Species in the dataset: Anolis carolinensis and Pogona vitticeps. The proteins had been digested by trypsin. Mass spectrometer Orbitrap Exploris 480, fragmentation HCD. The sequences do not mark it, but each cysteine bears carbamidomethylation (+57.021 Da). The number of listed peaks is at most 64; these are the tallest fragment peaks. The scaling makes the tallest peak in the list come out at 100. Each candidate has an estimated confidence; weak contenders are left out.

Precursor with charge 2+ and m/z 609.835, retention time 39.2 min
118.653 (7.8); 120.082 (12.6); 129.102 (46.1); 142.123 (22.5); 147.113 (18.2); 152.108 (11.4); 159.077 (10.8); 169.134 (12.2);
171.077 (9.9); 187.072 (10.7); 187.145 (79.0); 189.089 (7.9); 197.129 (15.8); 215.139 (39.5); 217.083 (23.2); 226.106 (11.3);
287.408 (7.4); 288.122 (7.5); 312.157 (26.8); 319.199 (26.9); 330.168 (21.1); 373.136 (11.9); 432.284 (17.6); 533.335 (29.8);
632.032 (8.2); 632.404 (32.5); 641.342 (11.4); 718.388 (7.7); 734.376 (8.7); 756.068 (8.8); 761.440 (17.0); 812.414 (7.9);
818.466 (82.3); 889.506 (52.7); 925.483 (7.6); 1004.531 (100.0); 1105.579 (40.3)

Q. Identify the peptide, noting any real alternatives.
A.
  LTDAGEVTLTAK	0.99

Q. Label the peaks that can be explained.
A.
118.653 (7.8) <unassigned>; 120.082 (12.6) <unassigned>; 129.102 (46.1) <y1-H2O>; 142.123 (22.5) <unassigned>; 147.113 (18.2) <y1>; 152.108 (11.4) <unassigned>; 159.077 (10.8) <DA-CO internal>; 169.134 (12.2) <unassigned>;
171.077 (9.9) <unassigned>; 187.072 (10.7) <DA internal>; 187.145 (79.0) <a2>; 189.089 (7.9) <TD-CO internal>; 197.129 (15.8) <b2-H2O>; 215.139 (39.5) <b2>; 217.083 (23.2) <TD internal>; 226.106 (11.3) <unassigned>;
287.408 (7.4) <unassigned>; 288.122 (7.5) <TDA internal>; 312.157 (26.8) <b3-H2O>; 319.199 (26.9) <y3>; 330.168 (21.1) <b3>; 373.136 (11.9) <DAGE internal>; 432.284 (17.6) <y4>; 533.335 (29.8) <y5>;
632.032 (8.2) <unassigned>; 632.404 (32.5) <y6>; 641.342 (11.4) <unassigned>; 718.388 (7.7) <unassigned>; 734.376 (8.7) <unassigned>; 756.068 (8.8) <unassigned>; 761.440 (17.0) <y7>; 812.414 (7.9) <unassigned>;
818.466 (82.3) <y8>; 889.506 (52.7) <y9>; 925.483 (7.6) <unassigned>; 1004.531 (100.0) <y10>; 1105.579 (40.3) <y11>

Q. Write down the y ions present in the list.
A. y1, y3, y4, y5, y6, y7, y8, y9, y10 and y11.

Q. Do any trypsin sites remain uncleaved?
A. It has none.

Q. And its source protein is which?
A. Titin (TTN, A0ABM5EUM0, Pogona vitticeps), residues 14331 to 14342.

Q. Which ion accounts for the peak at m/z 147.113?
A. m/z 147.113 is y1: the last residue (K), charge 1+.